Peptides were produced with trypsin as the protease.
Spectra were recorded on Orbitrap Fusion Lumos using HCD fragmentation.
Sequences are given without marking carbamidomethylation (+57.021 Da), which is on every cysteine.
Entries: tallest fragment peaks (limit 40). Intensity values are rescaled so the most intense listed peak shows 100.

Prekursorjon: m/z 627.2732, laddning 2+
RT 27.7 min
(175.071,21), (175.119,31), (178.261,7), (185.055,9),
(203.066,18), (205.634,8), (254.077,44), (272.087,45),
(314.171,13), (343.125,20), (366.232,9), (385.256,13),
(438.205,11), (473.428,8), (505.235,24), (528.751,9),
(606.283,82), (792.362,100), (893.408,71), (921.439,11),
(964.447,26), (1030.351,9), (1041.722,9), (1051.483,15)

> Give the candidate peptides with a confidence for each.
- DSSATWTSQDR, 99%

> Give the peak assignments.
175.071 a2 | 175.119 y1 | 185.055 b2-H2O | 203.066 b2 | 272.087 b3-H2O | 343.125 b4-H2O | 438.205 y7-H2O++ | 505.235 y4 | 606.283 y5 | 792.362 y6 | 893.408 y7 | 964.447 y8 | 1051.483 y9

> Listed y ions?
y1, y4, y5, y6, y7, y8 and y9.

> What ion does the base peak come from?
The identity of the m/z 792.362 peak is y6: the last 6 residues (WTSQDR), charge 1+.

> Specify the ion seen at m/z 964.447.
m/z 964.447 = y8; the last 8 residues (ATWTSQDR), charge 1+.

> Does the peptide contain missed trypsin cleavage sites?
Missed cleavages: none.